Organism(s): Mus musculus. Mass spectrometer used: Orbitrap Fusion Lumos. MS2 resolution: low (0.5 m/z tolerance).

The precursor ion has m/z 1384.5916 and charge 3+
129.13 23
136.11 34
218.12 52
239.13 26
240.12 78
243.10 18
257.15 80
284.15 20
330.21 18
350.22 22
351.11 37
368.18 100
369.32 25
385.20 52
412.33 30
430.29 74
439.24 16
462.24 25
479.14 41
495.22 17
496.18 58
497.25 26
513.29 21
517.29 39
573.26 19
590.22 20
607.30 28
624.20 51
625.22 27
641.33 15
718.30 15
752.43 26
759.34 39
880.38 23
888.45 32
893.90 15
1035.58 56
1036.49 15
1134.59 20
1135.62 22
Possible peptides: none found
Precursor neutral mass: 4150.753 Da